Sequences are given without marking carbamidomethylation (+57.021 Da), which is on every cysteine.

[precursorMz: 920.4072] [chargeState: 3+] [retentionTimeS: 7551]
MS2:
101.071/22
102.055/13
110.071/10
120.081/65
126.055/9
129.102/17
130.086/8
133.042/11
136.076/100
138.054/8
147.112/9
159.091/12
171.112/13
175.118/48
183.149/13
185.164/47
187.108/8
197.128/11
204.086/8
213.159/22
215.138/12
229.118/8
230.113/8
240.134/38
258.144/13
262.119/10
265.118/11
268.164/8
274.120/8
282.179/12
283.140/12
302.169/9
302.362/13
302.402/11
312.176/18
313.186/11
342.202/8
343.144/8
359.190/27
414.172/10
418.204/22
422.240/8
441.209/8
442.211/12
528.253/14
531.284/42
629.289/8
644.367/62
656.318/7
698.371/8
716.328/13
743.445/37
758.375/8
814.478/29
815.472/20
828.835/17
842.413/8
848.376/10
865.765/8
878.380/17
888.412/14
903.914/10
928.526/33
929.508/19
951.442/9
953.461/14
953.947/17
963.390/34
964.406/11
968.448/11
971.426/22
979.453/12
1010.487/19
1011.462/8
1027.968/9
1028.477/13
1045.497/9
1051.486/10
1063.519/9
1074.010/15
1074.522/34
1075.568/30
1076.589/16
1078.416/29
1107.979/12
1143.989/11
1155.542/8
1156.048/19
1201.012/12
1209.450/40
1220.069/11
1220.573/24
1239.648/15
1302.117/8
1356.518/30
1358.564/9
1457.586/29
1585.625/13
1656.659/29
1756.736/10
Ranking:
  GSITDACLSVVAQTFMDSCSTSEHR: high
PTMs: only the fixed ones | Monoisotopic mass: 2758.1997 Da | Mass error: +0.0 ppm | Cleavages seen: 19 of 24 | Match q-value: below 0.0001 | Measured neutral mass: 2758.200 Da | Residues whose order the peaks leave open: G1-I3, D5-A6, S9-V10, S18-C19
Ions assigned:
ion	m/z
y1	175.118
y2	312.176
y3	441.209
y4	528.253
y5	629.289
y6	716.328
y8	963.390
y9	1078.416
y10	1209.450
y11	1356.518
y12	1457.586
y13	1585.625
y14	1656.659
y14++	828.835
y15++	878.380
y17++	971.426
y18++	1027.968
y19++	1107.979
y21++	1201.012
b3	258.144
b4	359.190
b3-H2O	240.134
internal SIT	302.169
imm. Q	101.071
imm. E	102.055
imm. H	110.071
imm. F	120.081
imm. C(cam)	133.042
y8 isotope	964.406
y18++ isotope	1028.477
Looks chimeric with: LVEAAEEAHLKHEFDADLQYEYFNAVLINER (4+), giving b2 213.159, b3 342.202, y3 418.204, y4 531.284, y5 644.367, y6 743.445, y7 814.478, y8 928.526

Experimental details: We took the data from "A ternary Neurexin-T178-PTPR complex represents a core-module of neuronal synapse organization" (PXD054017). The study covers Mus musculus and Rattus norvegicus. Recorded for this sample: material: brain membrane fraction; treatment: none (input membranes); method: Q Exactive HF-X, HCD top25. The protease here was trypsin. Spectra were acquired by HCD fragmentation.